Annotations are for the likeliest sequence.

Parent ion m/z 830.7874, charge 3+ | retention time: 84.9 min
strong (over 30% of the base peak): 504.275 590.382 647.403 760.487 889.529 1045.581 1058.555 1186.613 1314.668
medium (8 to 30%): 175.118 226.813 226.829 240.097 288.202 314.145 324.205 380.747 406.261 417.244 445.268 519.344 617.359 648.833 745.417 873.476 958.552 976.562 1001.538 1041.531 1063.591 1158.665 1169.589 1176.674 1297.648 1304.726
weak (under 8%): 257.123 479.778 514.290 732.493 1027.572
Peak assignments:
y1: 175.118
internal QQ: 257.123
y2: 288.202
internal QQG: 314.145
b1: 406.261
y3: 417.244
y4: 504.275
b2: 519.344
b3: 590.382
y5: 617.359
b4: 647.403
y11-H2O++: 648.833
a5: 732.493
y6: 745.417
b5: 760.487
y7: 873.476
b6: 889.529
b7-H2O: 958.552
b7: 976.562
y8: 1001.538
y9-NH3: 1041.531
b8-H2O: 1045.581
y9: 1058.555
b8: 1063.591
b9-H2O: 1158.665
y10-NH3: 1169.589
b9: 1176.674
y10: 1186.613
y11-NH3: 1297.648
b10: 1304.726
y11: 1314.668
Top hit: [TMTpro]-TLAGLESSIQQGQQQLSELR (fair, 65%) or [TMTpro]-TIAGLESSIQQGQQQLSELR (speculative, 35%)
The sequence fits with Ile and with Leu.
Measured neutral mass: 2489.340 Da

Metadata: The proteins had been digested by trypsin. MS/MS acquired on Orbitrap Fusion Lumos.